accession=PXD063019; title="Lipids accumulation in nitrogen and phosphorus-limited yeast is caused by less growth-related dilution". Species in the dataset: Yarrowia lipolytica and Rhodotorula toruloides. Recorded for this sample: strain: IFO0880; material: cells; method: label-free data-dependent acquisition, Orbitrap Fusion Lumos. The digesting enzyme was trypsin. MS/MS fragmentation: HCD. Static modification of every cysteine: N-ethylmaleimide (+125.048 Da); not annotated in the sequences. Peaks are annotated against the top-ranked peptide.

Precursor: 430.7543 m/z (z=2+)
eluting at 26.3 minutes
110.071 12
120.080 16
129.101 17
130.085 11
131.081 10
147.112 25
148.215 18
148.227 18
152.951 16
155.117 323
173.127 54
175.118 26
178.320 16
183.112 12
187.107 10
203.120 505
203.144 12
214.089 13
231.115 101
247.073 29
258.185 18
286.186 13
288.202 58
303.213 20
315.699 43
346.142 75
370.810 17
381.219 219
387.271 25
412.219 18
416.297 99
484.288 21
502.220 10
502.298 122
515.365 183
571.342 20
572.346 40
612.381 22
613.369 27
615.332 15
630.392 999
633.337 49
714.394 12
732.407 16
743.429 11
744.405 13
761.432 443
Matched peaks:
147.112 → y(1)
303.213 → y(2)
416.297 → y(3)
515.365 → y(4)
258.185 → y(4) 2+
630.392 → y(5)
315.699 → y(5) 2+
761.432 → y(6)
381.219 → y(6) 2+
231.115 → b(2)
346.142 → b(3)
714.394 → b(6)
129.101 → y(1)-H2O
130.085 → y(1)-NH3
286.186 → y(2)-NH3
612.381 → y(5)-H2O
613.369 → y(5)-NH3
744.405 → y(6)-NH3
203.120 → a(2)
247.073 → internal MD
484.288 → internal DVIR
Ranking:
* VMDVIRK | almost certain, 99%
Calculated mass: 859.4950 Da
Share of listed intensity explained: 75%
Cleavages seen: 6 of 6